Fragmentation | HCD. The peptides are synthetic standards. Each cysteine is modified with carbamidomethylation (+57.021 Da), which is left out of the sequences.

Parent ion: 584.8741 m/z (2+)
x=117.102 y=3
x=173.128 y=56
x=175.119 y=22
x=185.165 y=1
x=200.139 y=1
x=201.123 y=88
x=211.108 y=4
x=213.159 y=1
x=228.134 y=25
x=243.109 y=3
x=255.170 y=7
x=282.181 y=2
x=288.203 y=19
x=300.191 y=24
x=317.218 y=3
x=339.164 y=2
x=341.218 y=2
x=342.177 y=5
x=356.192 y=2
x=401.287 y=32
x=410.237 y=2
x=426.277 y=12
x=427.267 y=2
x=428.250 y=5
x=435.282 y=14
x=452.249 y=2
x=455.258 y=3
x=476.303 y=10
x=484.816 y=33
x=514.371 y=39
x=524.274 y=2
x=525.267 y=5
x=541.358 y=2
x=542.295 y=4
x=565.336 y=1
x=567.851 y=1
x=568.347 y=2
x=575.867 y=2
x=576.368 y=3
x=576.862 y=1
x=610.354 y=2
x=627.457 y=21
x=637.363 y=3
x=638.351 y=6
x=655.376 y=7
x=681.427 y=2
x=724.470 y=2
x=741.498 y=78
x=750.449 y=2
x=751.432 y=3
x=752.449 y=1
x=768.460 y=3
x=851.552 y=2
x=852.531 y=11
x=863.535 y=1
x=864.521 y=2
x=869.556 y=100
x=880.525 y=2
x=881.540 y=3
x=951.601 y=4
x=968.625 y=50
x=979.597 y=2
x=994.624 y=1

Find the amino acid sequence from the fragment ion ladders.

From precursor m/z 584.8741 and charge 2+, the neutral mass comes to 1167.734 Da.

For the y series, read from the C-terminus and start from water plus a proton (19.018):
y1 175.119: +156.101 = R
y2 288.203: +113.084 = L/I
y3 401.287: +113.084 = L/I
y4 514.371: +113.084 = L/I
y5 627.457: +113.086 = L/I
y6 741.498: +114.041 = N
y7 869.556: +128.058 = Q
y8 968.625: +99.069 = V
Whole peptide (MH+) minus the last y ion: 200.12 = a mass that would fit L/I + S, or T + V

We read the b series from the N-terminus, starting from a proton (1.007):
b2 201.123: +200.116 = a mass that would fit L/I + S, or T + V
b3 300.191: +99.068 = V
b4 428.250: +128.059 = Q
b5 542.295: +114.045 = N
b6 655.376: +113.081 = L/I
b7 768.460: +113.084 = L/I
b8 881.540: +113.080 = L/I
b9 994.624: +113.084 = L/I
The last b ion falls 156.11 short of MH+ minus water, which corresponds to R

Putting the steps together: [gap 200.116]VQNLLLLR. This is not a full sequence. Read L as L or I.

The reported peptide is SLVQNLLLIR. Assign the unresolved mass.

200.116: SL, 200.116 by calculation
Calculated mass 1167.734 Da; observed 1167.734 Da.

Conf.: 99%
Identified fragments: y1 at 175.12 | y2 at 288.20 | y3 at 401.29 | y4 at 514.37 | y5 at 627.46 | y6 at 741.50 | y7 at 869.56 | y7(2+) at 435.28 | y8 at 968.63 | y8(2+) at 484.82 | y9(2+) at 541.36 | b2 at 201.12 | b3 at 300.19 | b4 at 428.25 | b5 at 542.30 | b6 at 655.38 | b7 at 768.46 | b8 at 881.54 | b9 at 994.62 | y6-17 at 724.47 | y7-17 at 852.53 | y8-17 at 951.60 | y8-17(2+) at 476.30 | b3-18 at 282.18 | b4-18 at 410.24 | b5-17 at 525.27 | b6-18 at 637.36 | b6-17 at 638.35 | b7-18 at 750.45 | b7-17 at 751.43 | b8-18 at 863.54 | b8-17 at 864.52 | a2 at 173.13 | precursor-18(2+) at 575.87 | LV-28 internal at 185.17 | VQ-28 internal at 200.14 | LV internal at 213.16 | VQ internal at 228.13 | QN internal at 243.11 | LVQ internal at 341.22 | VQN internal at 342.18 | QNL internal at 356.19 | LVQN internal at 455.26 | precursor-18(2+) iso1 at 576.37